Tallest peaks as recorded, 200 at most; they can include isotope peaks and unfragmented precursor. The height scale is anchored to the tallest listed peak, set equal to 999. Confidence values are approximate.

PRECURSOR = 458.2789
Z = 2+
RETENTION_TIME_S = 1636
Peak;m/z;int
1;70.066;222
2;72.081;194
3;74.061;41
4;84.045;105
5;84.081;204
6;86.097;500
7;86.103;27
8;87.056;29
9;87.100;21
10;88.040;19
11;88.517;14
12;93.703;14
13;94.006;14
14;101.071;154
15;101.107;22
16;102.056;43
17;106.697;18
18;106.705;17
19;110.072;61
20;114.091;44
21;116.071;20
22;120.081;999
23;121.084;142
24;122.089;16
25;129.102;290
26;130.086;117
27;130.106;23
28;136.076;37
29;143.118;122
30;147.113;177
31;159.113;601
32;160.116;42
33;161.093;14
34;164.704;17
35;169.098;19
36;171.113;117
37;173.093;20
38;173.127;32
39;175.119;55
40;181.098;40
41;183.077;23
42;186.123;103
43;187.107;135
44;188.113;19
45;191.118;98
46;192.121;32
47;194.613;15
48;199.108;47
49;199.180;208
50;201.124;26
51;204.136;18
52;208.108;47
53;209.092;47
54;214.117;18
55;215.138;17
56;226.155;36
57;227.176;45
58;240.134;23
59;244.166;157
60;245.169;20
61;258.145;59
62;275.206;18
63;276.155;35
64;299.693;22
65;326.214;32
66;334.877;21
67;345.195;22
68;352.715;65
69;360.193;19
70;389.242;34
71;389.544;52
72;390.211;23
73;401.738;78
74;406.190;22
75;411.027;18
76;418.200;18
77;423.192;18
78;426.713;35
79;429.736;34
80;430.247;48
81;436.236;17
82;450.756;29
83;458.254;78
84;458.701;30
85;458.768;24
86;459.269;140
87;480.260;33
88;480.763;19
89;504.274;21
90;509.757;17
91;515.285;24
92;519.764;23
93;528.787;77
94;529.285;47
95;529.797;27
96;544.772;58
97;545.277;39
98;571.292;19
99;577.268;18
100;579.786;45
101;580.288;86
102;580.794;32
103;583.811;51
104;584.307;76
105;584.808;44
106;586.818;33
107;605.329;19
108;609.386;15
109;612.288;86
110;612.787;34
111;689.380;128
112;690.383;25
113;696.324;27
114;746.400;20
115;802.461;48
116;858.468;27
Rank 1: ILGKDLEK, probability 0.99
Monoisotopic mass: 914.5437 Da | Mass error: -0.5 ppm | Bond coverage: 6 of 7
Assigned peaks: Imm-L/I 86.097, y1-H2O 129.102, a2 199.180, Imm-K-NH3 84.081, y1 147.113, y6 689.380, y1-NH3 130.086, Imm-E-H2O 84.045, y7++ 401.738, y2-H2O 258.145, y7 802.461, b2 227.176, Imm-E 102.056, y2 276.155, y3 389.242, y6 iso1 690.383, y1-H2O iso1 130.106, Imm-K 101.107, y6++ 345.195, y4 504.274, Imm-L/I iso1 87.100, Imm-D 88.040

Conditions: Derived from Mus musculus. Conditions of this sample: strain: NRAS-mutated mouse melanoma cells; material: cultured melanoma cells; medium: HAM F-12 with 10% fetal bovine serum; extract: anti-ARAF immunoprecipitation, on-bead tryptic digest. The peptides come from proteins digested with trypsin. The instrument in this experiment was Q Exactive HF-X; ions were fragmented by HCD.